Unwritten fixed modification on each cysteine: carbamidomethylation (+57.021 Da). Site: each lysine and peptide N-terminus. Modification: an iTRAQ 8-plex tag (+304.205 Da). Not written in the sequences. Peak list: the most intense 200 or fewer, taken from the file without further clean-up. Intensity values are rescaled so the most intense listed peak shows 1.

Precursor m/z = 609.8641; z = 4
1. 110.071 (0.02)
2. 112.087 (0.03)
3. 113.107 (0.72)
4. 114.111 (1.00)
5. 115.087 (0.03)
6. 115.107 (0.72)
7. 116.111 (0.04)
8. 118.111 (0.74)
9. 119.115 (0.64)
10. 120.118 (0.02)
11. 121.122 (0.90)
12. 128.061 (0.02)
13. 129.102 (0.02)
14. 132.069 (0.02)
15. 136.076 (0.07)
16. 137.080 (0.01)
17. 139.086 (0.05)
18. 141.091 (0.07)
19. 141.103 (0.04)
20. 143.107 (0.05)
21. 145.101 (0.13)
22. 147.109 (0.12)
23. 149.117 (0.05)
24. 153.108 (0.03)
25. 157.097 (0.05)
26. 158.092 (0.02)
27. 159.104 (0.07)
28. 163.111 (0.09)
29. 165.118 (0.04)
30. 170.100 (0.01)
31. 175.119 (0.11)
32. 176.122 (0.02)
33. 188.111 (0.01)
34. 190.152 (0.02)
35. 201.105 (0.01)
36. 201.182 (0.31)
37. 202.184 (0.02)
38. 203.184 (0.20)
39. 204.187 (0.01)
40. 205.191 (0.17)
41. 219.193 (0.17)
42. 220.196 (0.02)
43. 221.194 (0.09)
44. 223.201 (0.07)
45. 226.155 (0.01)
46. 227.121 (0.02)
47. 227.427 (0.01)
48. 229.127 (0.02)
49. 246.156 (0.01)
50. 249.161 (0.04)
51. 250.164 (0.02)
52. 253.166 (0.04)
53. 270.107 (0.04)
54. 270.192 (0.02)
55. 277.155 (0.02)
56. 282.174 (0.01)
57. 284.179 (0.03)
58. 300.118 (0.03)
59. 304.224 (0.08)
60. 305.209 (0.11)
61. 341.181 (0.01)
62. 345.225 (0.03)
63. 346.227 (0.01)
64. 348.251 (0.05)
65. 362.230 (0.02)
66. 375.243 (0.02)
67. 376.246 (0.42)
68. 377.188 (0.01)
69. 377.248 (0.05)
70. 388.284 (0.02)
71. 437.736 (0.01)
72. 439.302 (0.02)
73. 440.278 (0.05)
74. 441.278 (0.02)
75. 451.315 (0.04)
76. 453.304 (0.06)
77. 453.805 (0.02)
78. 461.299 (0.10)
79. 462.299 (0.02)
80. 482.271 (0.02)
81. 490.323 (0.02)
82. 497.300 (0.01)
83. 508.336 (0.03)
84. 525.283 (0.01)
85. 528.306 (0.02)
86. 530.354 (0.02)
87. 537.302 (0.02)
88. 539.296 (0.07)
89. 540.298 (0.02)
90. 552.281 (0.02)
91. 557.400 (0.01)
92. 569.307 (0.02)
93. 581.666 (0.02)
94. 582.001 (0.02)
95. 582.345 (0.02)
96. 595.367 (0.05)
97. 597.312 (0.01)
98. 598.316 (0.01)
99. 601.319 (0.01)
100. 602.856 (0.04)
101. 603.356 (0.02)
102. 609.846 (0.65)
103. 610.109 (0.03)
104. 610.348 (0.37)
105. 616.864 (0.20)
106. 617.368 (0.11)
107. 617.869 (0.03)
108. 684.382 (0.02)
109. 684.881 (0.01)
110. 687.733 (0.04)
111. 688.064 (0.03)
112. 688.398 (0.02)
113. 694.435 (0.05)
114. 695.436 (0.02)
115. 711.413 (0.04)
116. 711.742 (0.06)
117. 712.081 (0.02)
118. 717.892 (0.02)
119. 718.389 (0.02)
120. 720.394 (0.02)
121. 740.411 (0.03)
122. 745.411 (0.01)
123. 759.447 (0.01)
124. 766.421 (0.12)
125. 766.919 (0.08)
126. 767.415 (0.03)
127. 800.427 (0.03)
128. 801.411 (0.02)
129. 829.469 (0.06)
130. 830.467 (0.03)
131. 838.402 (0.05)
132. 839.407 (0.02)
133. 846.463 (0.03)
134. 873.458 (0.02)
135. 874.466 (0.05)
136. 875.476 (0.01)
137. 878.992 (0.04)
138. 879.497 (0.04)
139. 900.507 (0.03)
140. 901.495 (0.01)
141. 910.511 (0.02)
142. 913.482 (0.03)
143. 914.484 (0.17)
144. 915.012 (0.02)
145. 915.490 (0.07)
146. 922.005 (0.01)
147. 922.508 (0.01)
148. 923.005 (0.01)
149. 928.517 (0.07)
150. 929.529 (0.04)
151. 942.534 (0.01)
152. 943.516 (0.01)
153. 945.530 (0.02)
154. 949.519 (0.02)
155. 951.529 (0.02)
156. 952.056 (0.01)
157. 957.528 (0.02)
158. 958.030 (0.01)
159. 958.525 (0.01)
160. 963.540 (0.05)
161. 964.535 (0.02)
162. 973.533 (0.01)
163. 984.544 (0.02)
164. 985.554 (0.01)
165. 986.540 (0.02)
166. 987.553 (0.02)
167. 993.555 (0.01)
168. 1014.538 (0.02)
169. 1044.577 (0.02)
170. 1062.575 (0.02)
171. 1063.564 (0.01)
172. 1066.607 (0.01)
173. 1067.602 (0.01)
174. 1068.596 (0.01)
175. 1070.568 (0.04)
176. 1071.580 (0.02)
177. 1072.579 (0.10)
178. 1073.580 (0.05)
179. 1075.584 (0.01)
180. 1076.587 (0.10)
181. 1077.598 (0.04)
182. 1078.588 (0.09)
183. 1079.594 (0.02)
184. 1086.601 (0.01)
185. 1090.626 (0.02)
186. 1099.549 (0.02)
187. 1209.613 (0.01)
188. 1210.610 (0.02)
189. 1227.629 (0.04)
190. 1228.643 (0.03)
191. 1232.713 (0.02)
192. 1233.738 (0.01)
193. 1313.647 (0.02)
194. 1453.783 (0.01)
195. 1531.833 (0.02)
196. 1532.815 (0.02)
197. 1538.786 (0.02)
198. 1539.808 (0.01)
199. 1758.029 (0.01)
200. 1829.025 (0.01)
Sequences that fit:
1. APKPSDLRPGDVSGK [confident, 99%]
Formula: C86[13C]21H182N29[15N]3O31; Theoretical neutral mass: 2435.4264 Da; Termini: one end was not made by the enzyme
Ion assignments:
| m/z | ion |
|---|---|
| 112.087 | R-NH3 immonium |
| 113.107 | reporter ion |
| 114.111 | reporter ion |
| 115.107 | reporter ion |
| 116.111 | reporter ion |
| 118.111 | reporter ion |
| 119.115 | reporter ion |
| 120.118 | reporter ion |
| 121.122 | reporter ion |
| 246.156 | y_2-NH3^2+ |
| 270.107 | int(PGD) |
| 300.118 | int(PSD) |
| 305.209 | cleaved tag |
| 348.251 | a_1 |
| 376.246 | b_1 |
| 377.248 | b_1 isotope |
| 451.315 | y_1 |
| 453.304 | b_3^2+ |
| 453.805 | b_3^2+ isotope |
| 482.271 | y_7^2+ |
| 490.323 | y_2-H2O |
| 508.336 | y_2 |
| 581.666 | b_11^3+ |
| 582.001 | b_11^3+ isotope |
| 595.367 | y_3 |
| 602.856 | b_6^2+ |
| 603.356 | b_6^2+ isotope |
| 616.864 | y_9^2+ |
| 617.368 | y_9^2+ isotope |
| 617.869 | y_9^2+ 2nd isotope |
| 687.733 | y_14^3+ |
| 688.064 | y_14^3+ isotope |
| 688.398 | y_14^3+ 2nd isotope |
| 694.435 | y_4 |
| 695.436 | y_4 isotope |
| 717.892 | y_11^2+ |
| 718.389 | y_11^2+ isotope |
| 766.421 | y_12^2+ |
| 766.919 | y_12^2+ isotope |
| 767.415 | y_12^2+ 2nd isotope |
| 829.469 | int(PKPSD) |
| 830.467 | int(PKPSD) isotope |
| 945.530 | y_7-H2O |
| 963.540 | y_7 |
| 964.535 | y_7 isotope |
| 984.544 | b_14-H2O^2+ |
| 993.555 | b_14^2+ |
| 1232.713 | y_9 |
| 1531.833 | y_12 |

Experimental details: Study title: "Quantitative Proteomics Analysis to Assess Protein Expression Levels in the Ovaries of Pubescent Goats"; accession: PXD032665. Taxon: Capra hircus. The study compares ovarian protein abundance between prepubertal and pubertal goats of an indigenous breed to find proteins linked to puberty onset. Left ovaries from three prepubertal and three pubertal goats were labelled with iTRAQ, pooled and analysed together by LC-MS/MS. Ovarian proteins extracted, trypsin digested, iTRAQ labelled and pooled; Easy-nLC 1200 C18 nano-LC (60 min gradient) coupled to Orbitrap Exploris 480, nano-ESI positive, data-dependent acquisition with HCD. Experimental condition: strain: Anhui white goat; material: ovary; itraq mix: prepubertal and pubertal ovaries. Peptides were produced with trypsin as the protease.